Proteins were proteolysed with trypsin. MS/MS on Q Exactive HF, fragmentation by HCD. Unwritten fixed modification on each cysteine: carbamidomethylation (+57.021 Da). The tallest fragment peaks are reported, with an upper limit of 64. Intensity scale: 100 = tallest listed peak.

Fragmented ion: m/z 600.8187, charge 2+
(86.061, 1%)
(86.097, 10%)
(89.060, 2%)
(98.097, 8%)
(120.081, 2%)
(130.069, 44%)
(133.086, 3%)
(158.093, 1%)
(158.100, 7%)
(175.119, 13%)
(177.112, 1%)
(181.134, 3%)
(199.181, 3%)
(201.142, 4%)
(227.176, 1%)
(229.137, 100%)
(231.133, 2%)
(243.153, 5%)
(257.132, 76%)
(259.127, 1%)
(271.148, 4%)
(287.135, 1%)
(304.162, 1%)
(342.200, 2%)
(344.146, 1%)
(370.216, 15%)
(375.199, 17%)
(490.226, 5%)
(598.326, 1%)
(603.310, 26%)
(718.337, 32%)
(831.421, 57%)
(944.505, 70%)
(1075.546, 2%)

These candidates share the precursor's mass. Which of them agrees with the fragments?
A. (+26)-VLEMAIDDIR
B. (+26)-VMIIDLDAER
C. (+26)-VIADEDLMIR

B
Matched b and y fragment ions: 2 for A, 12 for B and 2 for C.

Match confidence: high
What each peak is:
m/z 86.097: L/I immonium
m/z 98.097: a1
m/z 158.093: y1-NH3
m/z 175.119: y1
m/z 199.181: int. II-CO
m/z 227.176: int. II
m/z 229.137: a2
m/z 257.132: b2
m/z 287.135: y2-NH3
m/z 304.162: y2
m/z 342.200: int. IID
m/z 344.146: int. DLD
m/z 370.216: b3
m/z 375.199: y3
m/z 490.226: y4
m/z 598.326: b5
m/z 603.310: y5
m/z 718.337: y6
m/z 831.421: y7
m/z 944.505: y8
m/z 1075.546: y9